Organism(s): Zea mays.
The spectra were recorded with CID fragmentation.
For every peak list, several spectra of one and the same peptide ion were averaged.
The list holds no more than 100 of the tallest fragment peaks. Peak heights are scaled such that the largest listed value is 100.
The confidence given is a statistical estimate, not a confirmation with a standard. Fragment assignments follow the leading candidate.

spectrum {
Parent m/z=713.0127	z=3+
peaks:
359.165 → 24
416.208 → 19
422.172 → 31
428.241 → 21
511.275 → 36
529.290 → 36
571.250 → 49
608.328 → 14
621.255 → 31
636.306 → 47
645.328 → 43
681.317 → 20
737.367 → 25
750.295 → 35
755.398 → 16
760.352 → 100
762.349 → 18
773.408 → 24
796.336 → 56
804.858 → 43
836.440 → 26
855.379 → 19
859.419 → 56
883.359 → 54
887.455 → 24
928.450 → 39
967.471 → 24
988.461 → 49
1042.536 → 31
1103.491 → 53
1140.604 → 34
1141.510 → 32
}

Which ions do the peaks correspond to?
359.17 = PFN internal, 428.24 = b5, 511.28 = b6-18, 529.29 = b6, 608.33 = b7-18, 621.26 = PFNFD internal, 645.33 = y5, 750.30 = PFNFDE internal, 755.40 = b8-18, 760.35 = y6, 773.41 = b8, 796.34 = y13-17(2+), 804.86 = y13(2+), 855.38 = y14(2+), 859.42 = y7, 887.46 = b9, 988.46 = y8, 1103.49 = y9

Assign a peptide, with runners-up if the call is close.
TAALATPFNFDEVDSQWPK
Confidence: almost certain